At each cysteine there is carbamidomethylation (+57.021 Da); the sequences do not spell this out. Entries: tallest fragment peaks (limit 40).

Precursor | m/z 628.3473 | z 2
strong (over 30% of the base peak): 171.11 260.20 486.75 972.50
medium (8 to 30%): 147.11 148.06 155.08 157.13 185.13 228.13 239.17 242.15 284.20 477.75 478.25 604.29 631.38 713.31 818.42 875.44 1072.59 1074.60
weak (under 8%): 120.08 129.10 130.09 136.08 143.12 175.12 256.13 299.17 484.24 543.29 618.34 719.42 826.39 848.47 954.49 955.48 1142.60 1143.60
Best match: IGLPGTIDNDIK
Certainty: near certain, 99%
Monoisotopic mass: 1254.6820 Da | Intensity explained: 72% | Cleavages seen: 8 of 11 | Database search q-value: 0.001 | Protein: ATP-dependent 6-phosphofructokinase isozyme 1 (pfkA, P0A797) | Residues: 121-132 | Organism: Escherichia coli | Measured neutral mass: 1254.680 Da | Specificity: one end was not made by the enzyme | Order not fixed by the main ion series: T6-I7, D8-D10
Fragment ions: y1-18 129.10, y1-17 130.09, a2 143.12, y1 147.11, internal-PG 155.08, b2 171.11, internal-PGT 256.13, y2 260.20, b3 284.20, y9-18^2 477.75, y9-18^2 iso1 478.25, internal-PGTID 484.24, y9^2 486.75, y10^2 543.29, y5 604.29, y7 818.42, y8 875.44, y9-18 954.49, y9 972.50, y11 1142.60, y11 iso1 1143.60

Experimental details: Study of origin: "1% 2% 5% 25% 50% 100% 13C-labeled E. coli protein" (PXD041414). Sample source (organism): Escherichia coli. Recorded for this sample: material: cells; medium: M9 minimal medium with glucose; extract: TCA-acetone protein extract, FASP tryptic digest; treatment: 13C-glucose labelling; dose: 5% 13C atom abundance. The protease used was trypsin. MS/MS on Orbitrap Fusion, fragmentation by HCD.